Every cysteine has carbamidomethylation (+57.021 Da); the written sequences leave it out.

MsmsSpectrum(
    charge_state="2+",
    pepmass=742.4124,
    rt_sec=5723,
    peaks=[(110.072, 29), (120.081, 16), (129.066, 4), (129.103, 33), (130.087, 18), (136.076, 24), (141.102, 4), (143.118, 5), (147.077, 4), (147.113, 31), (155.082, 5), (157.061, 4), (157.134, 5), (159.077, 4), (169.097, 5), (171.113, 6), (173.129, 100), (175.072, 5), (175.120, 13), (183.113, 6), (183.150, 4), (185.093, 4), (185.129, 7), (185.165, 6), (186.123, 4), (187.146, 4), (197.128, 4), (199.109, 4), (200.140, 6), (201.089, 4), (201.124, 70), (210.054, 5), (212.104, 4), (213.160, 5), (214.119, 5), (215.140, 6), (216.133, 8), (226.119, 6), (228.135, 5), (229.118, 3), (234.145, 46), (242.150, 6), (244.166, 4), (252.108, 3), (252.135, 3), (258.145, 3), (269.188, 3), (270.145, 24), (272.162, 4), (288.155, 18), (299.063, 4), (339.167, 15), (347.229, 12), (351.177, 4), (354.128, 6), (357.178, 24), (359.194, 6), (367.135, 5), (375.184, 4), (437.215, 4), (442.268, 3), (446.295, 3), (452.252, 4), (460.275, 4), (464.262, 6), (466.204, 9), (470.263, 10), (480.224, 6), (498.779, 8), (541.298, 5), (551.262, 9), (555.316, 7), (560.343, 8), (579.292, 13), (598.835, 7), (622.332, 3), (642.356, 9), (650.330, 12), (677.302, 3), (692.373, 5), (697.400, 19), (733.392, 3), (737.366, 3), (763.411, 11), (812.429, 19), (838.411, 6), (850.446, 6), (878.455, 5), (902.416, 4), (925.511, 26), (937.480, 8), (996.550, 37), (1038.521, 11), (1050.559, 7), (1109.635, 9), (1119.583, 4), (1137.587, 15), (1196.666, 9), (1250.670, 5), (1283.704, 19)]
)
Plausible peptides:
* SLSSLALDHNVISK (0.99)
Modified residues: none; Formula: C64H110N18O22; Error: +4.1 ppm; Bond coverage: 12 of 13; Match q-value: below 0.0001; Protein: P-granule-associated novel protein 1 (pan-1, Q9U3A0); Protein positions: 398-411; Taxon: Caenorhabditis elegans
Assigned peaks: 110.07: immonium H | 129.10: y1-H2O | 130.09: y1-NH3 | 147.08: internal-SS-CO | 147.11: y1 | 157.06: internal-SS-H2O | 157.13: internal-LA-CO | 173.13: a2 | 175.07: internal-SS | 183.11: b2-H2O | 185.13: internal-LA | 185.17: internal-VI-CO | 186.12: internal-NV-CO | 201.12: b2 | 213.16: internal-VI | 214.12: internal-NV | 216.13: y2-H2O | 229.12: internal-LD | 234.15: y2 | 252.11: internal-HN | 270.15: b3-H2O | 272.16: internal-SLA | 288.16: b3 | 347.23: y3 | 351.18: internal-HNV | 357.18: b4-H2O | 359.19: internal-SSLA | 367.14: internal-DHN | 375.18: b4 | 437.22: internal-ALDH | 446.30: y4 | 464.26: internal-HNVI | 466.20: internal-DHNV | 470.26: b5-H2O | 480.22: internal-LDHN | 498.78: y9^2+ | 541.30: b6-H2O | 555.32: y10^2+ | 560.34: y5 | 598.84: y11^2+ | 642.36: y12^2+ | 697.40: y6 | 812.43: y7 | 925.51: y8 | 996.55: y9 | 1038.52: b10 | 1109.64: y10 | 1119.58: b11-H2O | 1137.59: b11 | 1196.67: y11 | 1250.67: b12 | 1283.70: y12

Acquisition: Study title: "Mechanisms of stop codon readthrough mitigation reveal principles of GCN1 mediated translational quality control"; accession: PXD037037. The study covers Caenorhabditis elegans and Homo sapiens. Digestion: trypsin. Acquisition details: instrument Q Exactive HF, fragmentation HCD.